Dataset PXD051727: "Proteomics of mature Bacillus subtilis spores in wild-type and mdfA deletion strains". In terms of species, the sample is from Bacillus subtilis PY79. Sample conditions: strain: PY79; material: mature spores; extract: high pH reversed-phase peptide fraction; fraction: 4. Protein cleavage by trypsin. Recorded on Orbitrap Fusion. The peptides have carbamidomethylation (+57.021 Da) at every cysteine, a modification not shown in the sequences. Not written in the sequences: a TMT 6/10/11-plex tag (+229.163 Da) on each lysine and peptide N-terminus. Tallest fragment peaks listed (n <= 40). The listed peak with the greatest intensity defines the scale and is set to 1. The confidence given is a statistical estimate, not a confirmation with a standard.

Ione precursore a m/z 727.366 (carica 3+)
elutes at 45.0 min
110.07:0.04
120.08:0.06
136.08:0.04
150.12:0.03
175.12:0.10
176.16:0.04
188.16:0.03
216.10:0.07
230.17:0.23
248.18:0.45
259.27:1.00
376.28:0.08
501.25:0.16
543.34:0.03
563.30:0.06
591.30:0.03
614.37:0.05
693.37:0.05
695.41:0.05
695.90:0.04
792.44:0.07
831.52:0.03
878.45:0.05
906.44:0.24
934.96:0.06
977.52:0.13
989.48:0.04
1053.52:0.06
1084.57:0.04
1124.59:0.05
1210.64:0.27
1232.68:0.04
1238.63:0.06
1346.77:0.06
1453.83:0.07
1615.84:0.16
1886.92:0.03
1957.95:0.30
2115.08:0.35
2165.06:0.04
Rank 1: Q(-nh3)YSLSDM(ox)PGKDYYR [long shot, 35%]
Neutral mass: 2179.076 Da
Fragment assignments: 136.08 = imm(Y) | 175.12 = y1+ | 230.17 = whole tag | 501.25 = y3+ | 563.30 = a3+ | 591.30 = b3+ | 878.45 = a6+ | 906.44 = b6+ | 989.48 = b7-CH4SO+ | 1210.64 = y8-CH4SO+ | 1615.84 = b11-CH4SO+